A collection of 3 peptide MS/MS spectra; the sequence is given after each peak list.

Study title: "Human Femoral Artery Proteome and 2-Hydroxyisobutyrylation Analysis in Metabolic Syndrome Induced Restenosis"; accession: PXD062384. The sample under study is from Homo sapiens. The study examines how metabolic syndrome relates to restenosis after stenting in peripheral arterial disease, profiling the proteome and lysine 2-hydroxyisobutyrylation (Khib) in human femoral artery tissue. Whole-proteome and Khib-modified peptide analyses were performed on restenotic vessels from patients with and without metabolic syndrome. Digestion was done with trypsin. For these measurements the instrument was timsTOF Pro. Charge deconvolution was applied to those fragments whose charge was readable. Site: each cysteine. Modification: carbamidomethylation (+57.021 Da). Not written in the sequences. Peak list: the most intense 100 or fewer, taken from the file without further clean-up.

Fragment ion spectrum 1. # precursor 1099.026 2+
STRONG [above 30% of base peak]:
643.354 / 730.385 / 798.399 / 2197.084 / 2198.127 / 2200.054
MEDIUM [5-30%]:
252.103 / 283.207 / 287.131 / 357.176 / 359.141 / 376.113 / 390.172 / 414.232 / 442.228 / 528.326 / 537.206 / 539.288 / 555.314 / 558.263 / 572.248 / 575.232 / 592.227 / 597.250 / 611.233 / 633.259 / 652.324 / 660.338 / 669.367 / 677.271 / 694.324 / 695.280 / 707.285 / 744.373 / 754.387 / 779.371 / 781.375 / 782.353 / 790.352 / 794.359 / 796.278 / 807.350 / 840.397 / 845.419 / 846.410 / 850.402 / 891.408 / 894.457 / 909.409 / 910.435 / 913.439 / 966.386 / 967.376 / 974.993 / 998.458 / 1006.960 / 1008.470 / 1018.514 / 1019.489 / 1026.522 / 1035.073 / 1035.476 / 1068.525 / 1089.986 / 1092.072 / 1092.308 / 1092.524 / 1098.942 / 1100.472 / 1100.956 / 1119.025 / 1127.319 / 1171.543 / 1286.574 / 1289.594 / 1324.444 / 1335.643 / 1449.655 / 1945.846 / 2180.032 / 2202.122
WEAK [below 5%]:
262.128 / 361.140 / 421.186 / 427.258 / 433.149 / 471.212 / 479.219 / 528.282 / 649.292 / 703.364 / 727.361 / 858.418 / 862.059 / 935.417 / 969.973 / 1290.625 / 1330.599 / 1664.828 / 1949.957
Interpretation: IAQELNELDYYDSPSVNAR
Certainty: almost certain
Bond coverage: 11 of 18
Matched peaks: 643.354 (y6) | 730.385 (y7) | 845.419 (y8) | 1008.470 (y9) | 1171.543 (y10) | 1286.574 (y11) | 1006.960 (y17^2) | 442.228 (b4) | 555.314 (b5) | 669.367 (b6) | 798.399 (b7) | 1026.522 (b9) | 528.282 (y5-H2O) | 998.458 (y17-NH3^2) | 652.324 (b6-NH3) | 781.375 (b7-NH3) | 894.457 (b8-NH3) | 1449.655 (b12-H2O) | 414.232 (a4) | 357.176 (internal ELN)

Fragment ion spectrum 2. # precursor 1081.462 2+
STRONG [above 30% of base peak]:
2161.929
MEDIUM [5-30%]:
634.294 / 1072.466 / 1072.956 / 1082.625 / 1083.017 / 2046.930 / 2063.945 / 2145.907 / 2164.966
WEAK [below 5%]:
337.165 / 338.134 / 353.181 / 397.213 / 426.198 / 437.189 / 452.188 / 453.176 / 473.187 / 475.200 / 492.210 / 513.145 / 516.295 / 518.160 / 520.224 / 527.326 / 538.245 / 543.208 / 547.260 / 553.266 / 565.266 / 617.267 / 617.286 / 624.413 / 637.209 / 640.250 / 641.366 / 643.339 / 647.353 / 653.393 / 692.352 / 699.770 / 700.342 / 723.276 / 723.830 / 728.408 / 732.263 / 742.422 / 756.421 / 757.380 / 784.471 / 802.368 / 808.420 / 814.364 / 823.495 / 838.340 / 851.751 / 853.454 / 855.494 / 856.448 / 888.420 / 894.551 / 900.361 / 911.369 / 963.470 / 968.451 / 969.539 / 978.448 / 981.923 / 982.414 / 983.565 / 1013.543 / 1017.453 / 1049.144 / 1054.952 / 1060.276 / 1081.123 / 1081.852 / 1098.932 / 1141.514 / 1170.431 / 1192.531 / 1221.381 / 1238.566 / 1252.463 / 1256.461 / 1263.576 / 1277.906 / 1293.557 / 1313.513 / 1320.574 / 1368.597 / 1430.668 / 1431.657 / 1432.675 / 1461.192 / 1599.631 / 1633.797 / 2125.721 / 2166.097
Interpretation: QAHDLS[Phospho]PAAESSSTFSFSGR
Certainty: highly likely
Bond coverage: 10 of 19
Matched peaks: 553.266 (y5) | 700.342 (y6) | 888.420 (y8) | 1430.668 (y14) | 981.923 (y18^2) | 1017.453 (y19^2) | 337.165 (b3) | 452.188 (b4) | 565.266 (b5) | 732.263 (b6) | 900.361 (b8) | 968.451 (y19-H3PO4^2) | 547.260 (b5-H2O) | 634.294 (b6-H3PO4) | 1170.431 (b11-NH3) | 1263.576 (b13-H3PO4) | 723.276 (b14-NH3^2) | 1072.466 (parent-H2O^2) | 1072.956 (parent-NH3^2) | 2161.929 (parent)

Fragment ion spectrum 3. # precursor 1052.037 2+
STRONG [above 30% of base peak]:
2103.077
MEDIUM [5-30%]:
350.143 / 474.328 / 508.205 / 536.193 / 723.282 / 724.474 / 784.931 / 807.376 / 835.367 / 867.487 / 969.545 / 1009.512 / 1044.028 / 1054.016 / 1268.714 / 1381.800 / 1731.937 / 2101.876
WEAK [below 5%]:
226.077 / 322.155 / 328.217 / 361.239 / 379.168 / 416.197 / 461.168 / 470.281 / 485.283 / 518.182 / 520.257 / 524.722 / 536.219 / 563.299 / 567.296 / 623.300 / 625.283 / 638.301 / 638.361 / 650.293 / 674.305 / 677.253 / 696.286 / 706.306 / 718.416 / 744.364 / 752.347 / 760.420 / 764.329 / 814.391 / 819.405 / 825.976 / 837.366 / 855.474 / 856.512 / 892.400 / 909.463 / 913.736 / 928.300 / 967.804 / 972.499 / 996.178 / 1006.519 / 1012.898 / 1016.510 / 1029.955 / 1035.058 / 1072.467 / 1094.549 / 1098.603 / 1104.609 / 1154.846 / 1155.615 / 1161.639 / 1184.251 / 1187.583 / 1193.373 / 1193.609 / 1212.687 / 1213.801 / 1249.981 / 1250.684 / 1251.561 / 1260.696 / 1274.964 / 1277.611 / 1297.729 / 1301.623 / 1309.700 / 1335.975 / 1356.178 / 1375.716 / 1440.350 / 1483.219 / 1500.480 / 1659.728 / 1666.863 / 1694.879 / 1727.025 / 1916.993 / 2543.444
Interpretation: ADGEYWLGLQ[Deamidated]NMHLLTLK
Certainty: highly likely
Bond coverage: 11 of 17
Matched peaks: 361.239 (y3) | 474.328 (y4) | 724.474 (y6) | 969.545 (y8) | 1098.603 (y9) | 1268.714 (y11) | 1381.800 (y12) | 1916.993 (y16) | 1016.510 (y17^2) | 536.193 (b5) | 835.367 (b7) | 892.400 (b8) | 1250.684 (y11-H2O) | 518.182 (b5-H2O) | 508.205 (a5) | 520.257 (internal YWLG) | 536.219 (internal GEYW)